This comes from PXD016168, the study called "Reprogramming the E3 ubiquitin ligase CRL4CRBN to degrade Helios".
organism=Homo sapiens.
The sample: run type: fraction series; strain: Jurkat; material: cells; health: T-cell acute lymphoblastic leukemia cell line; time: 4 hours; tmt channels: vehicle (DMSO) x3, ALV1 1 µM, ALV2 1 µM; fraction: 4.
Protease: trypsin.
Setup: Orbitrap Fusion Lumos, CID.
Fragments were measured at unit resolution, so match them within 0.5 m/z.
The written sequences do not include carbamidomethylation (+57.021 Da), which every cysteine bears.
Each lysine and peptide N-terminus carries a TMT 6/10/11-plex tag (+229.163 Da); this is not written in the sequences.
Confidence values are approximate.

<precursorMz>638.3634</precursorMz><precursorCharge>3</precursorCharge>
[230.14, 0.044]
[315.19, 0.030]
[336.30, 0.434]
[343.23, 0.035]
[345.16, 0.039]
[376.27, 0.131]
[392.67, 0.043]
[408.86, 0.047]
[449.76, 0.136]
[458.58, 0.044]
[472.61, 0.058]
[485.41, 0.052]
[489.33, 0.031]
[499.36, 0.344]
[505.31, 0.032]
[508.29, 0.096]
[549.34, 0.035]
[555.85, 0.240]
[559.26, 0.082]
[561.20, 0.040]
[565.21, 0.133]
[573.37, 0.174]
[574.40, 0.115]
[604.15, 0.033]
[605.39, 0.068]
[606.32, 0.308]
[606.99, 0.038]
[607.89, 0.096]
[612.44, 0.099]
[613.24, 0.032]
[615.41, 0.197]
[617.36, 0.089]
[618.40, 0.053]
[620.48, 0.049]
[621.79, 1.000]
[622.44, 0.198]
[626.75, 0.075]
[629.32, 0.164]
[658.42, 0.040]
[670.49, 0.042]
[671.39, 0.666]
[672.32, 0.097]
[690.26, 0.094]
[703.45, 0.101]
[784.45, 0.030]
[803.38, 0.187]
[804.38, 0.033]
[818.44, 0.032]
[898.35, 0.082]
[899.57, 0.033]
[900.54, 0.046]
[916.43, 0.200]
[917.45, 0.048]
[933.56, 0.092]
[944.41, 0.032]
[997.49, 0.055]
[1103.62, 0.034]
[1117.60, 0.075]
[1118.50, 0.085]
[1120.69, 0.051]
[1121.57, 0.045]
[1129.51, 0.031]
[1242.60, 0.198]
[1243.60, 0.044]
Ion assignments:
336.30: y4++
376.27: y1+
449.76: y6++
485.41: y7++
499.36: b8-H2O++
508.29: b8++
549.34: y8++
565.21: b9++
606.32: y9++
621.79: b10++
671.39: y4+
672.32: y4+ iso1
703.45: b5+
784.45: y5+
898.35: y6+
944.41: b7+
997.49: b8-H2O+
1129.51: b9+
1242.60: b10+
1243.60: b10+ iso1
Leading candidate: SAADELQANLPPTK (0.99)
Molecular formula: C78[13C]8H143N19[15N]2O27 | Calculated mass: 1912.0671 Da | Explained intensity: 54% | Bonds covered: 7 of 13 | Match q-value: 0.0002 | Taxon: Homo sapiens | Observed mass: 1912.068 Da | Order taken from the database: S1-E5, P11-T13